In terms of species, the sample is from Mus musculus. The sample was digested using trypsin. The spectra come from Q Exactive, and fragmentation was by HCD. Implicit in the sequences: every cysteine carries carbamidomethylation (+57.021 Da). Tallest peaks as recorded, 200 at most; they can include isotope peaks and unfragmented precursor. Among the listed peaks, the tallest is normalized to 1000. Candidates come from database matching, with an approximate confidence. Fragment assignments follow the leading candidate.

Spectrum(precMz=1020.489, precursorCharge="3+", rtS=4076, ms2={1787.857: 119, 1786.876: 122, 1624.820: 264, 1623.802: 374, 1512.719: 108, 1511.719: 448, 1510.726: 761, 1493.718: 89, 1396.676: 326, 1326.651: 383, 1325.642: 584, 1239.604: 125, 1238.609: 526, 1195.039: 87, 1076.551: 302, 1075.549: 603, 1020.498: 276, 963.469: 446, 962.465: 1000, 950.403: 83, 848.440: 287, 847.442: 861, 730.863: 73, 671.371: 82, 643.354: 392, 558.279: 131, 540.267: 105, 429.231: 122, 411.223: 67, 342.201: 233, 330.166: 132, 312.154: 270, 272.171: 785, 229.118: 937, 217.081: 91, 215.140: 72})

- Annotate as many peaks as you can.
  272.171,y2+ +PR
643.354,y4+ +K(gg)E
847.442,y6+ +GF
962.465,y7+ +D
1075.549,y8+ +I
1238.609,y9+ +Y
1325.642,y10+ +S
1396.676,y11+ +A
1510.726,y12+ +N
1623.802,y13+ +I
1786.876,y14+ +Y
1195.039,y21++
229.118,b2+ +VE
342.201,b3+ +L
429.231,b4+ +S
558.279,b5+ +E
671.371,b6+ +I
1493.718,y12-NH3+
411.223,b4-H2O+
540.267,b5-H2O+
217.081,int(SE)
312.154,int(ELS-H2O)
330.166,int(ELS)
848.440,y6+ 13C
963.469,y7+ 13C
1076.551,y8+ 13C
1239.604,y9+ 13C
1326.651,y10+ 13C
1511.719,y12+ 13C
1512.719,y12+ 13C2

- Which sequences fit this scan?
  #1 VELSEINGDAGSTYINASYIDGFK(gg)EPR - high, 99%